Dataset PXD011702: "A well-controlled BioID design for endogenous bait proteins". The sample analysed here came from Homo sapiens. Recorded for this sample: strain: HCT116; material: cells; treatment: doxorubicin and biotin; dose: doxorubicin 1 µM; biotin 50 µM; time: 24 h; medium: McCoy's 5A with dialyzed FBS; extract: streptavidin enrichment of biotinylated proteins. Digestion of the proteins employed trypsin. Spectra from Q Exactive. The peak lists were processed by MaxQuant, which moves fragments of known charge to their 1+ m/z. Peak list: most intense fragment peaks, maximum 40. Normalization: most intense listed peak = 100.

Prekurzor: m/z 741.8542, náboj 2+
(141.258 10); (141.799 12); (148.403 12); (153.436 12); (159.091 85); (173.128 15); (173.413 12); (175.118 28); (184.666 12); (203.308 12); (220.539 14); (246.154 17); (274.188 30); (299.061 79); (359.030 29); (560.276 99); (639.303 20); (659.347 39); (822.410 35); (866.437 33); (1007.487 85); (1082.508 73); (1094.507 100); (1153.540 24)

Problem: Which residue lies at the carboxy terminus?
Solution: R = arginine.

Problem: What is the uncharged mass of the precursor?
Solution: The value is 1481.694 Da, the product of (m/z − 1.00728) and 2.

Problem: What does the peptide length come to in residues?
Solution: Peptide length = 13 residues.

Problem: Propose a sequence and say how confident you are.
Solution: ISEASENIYSDVR [0.99]

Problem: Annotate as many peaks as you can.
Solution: 175.118 -> y1; 274.188 -> y2; 639.303 -> y5; 866.437 -> y7; 1082.508 -> y9; 1153.540 -> y10; 1007.487 -> b9; 1094.507 -> b10; 173.128 -> a2

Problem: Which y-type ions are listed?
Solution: y1, y2, y5, y7, y9 and y10.